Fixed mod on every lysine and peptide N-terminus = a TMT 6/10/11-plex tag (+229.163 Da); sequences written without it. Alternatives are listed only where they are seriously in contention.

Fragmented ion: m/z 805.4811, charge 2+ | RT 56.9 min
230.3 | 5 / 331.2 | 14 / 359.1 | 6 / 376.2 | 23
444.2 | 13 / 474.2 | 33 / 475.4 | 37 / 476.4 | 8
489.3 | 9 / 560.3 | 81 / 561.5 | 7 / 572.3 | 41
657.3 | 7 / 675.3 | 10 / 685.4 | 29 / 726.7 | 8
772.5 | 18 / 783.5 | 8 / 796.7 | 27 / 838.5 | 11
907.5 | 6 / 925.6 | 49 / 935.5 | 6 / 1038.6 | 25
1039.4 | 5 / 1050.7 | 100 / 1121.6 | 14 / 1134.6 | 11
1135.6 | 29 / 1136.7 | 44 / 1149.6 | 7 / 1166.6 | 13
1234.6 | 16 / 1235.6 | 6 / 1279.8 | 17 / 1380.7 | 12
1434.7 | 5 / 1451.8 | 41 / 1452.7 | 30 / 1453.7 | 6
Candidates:
  TLQISYDALK (confident)
Modifications: only the fixed ones
Molecular formula: C68[13C]8H126N14[15N]2O21
Matched intensity: 65%
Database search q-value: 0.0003
Observed mass: 1608.948 Da
Order taken from the database: none
Ions assigned:
* 376.2 = y1
* 489.3 = y2
* 560.3 = y3
* 675.3 = y4
* 838.5 = y5
* 925.6 = y6
* 1038.6 = y7
* 1166.6 = y8
* 1279.8 = y9
* 331.2 = b1
* 444.2 = b2
* 572.3 = b3
* 685.4 = b4
* 772.5 = b5
* 935.5 = b6
* 1050.7 = b7
* 1121.6 = b8
* 1234.6 = b9
* 359.1 = y1-NH3
* 907.5 = y6-H2O
* 1149.6 = y8-NH3
* 796.7 = parent-H2O++
* 561.5 = y3 isotope
* 1235.6 = b9 isotope

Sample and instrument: organism=Homo sapiens. Biotin-labelled nuclear lysates enriched on streptavidin beads, on-bead LysC/trypsin digestion, TMT labelling, pooling, basic reversed-phase fractionation into 24 fractions; nanoLC on Accucore C18, Orbitrap Fusion with SPS-MS3 TMT quantification. The sample was digested using trypsin. Tandem mass spectra were obtained on LTQ Orbitrap by means of CID fragmentation. Fragment tolerance: 0.5 m/z.